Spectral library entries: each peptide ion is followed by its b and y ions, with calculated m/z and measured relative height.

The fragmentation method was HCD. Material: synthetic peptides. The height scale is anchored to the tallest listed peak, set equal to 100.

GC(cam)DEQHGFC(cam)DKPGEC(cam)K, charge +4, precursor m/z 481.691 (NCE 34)
147.113	26	y1
218.059	23	b2
295.634	32	y5^2+
307.143	34	y2
359.681	11	y6^2+
445.525	9	y11^3+
488.212	8	y12^3+
493.208	18	y4
497.210	14	y8^2+
531.226	6	y13^3+
569.568	60	y14^3+
570.744	7	y9^2+
590.260	100	y5
599.255	33	y10^2+
667.784	26	y11^2+

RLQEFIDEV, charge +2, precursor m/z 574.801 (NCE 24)
118.086	29	y1
247.129	13	y2
337.685	7	b5^2+
362.156	19	y3
394.227	8	b6^2+
398.251	11	b3
451.740	16	b7^2+
475.240	5	y4
516.261	27	b8^2+
527.294	23	b4
674.362	60	b5
787.446	100	b6
902.473	87	b7
1031.516	81	b8

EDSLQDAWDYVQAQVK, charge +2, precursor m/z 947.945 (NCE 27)
147.113	12	y1
245.077	10	b2
246.181	19	y2
332.109	42	b3
374.240	20	y3
445.193	16	b4
445.277	45	y4
568.790	1	y9^2+
573.251	13	b5
573.336	50	y5
672.404	33	y6
688.278	13	b6
725.852	5	y12^2+
759.316	17	b7
782.394	3	y13^2+
825.910	1	y14^2+
835.467	42	y7
945.395	9	b8
950.494	88	y8
1060.422	5	b9
1136.573	100	y9
1207.611	46	y10
1223.485	5	b10
1322.638	73	y11
1450.696	27	y12
1521.649	1	b13
1563.780	2	y13
1650.812	1	y14

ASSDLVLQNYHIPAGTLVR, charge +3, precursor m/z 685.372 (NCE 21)
159.076	18	b2
175.119	1	y1
246.108	1	b3
357.219	6	y7^2+
361.135	13	b4
413.761	1	y8^2+
474.219	22	b5
482.290	3	y9^2+
488.319	1	y4
563.822	4	y10^2+
573.288	21	b6
614.801	3	b11^2+
616.378	1	y6
620.844	16	y11^2+
671.344	6	b12^2+
684.873	35	y12^2+
686.372	29	b7
713.430	23	y7
741.415	100	y13^2+
755.388	1	b14^2+
790.949	75	y14^2+
814.430	2	b8
826.515	2	y8
847.491	18	y15^2+
905.005	14	y16^2+
940.499	2	b18^2+
948.521	27	y17^2+
963.573	1	y9
992.037	3	y18^2+
1228.596	1	b11
1341.680	1	b12

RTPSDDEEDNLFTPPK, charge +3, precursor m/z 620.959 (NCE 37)
147.113	12	y1
171.113	6	y3^2+
244.166	34	y2
258.156	11	b2
341.218	100	y3
401.172	1	b7^2+
442.266	14	y4
465.694	1	b8^2+
557.268	21	b5
580.229	1	b10^2+
589.334	7	y5
636.771	3	b11^2+
672.295	42	b6
702.419	3	y6
801.337	19	b7
816.461	2	y7
930.380	6	b8
931.488	3	y8
1045.407	15	b9
1060.531	1	y9
1159.450	16	b10
1272.534	3	b11